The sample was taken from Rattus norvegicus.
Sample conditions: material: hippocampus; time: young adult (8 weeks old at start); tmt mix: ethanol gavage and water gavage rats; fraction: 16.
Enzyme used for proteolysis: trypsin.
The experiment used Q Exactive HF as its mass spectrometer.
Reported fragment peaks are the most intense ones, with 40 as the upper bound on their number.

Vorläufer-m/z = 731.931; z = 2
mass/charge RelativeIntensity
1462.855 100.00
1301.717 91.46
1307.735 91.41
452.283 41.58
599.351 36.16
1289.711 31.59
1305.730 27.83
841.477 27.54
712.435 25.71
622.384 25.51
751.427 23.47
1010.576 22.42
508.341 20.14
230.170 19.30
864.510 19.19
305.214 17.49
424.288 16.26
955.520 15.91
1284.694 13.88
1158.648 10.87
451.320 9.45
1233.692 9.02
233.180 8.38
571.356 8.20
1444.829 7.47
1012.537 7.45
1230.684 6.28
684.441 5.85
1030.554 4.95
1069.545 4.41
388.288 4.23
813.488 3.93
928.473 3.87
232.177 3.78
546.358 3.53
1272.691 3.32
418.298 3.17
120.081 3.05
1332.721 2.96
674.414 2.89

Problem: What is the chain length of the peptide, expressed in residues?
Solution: It contains 7 residues.

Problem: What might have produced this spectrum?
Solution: (+304.21)-FFLENGK(+304.21) (very strong, 99%)

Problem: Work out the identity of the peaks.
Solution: 1462.855 [p], 452.283 [b1], 599.351 [b2], 841.477 [b4], 712.435 [b3], 622.384 [y3], 751.427 [y4], 508.341 [y2], 864.510 [y5], 305.214 [whole tag], 424.288 [a1], 955.520 [b5], 451.320 [y1], 571.356 [a2], 1012.537 [b6], 684.441 [a3], 813.488 [a4], 120.081 [F immonium]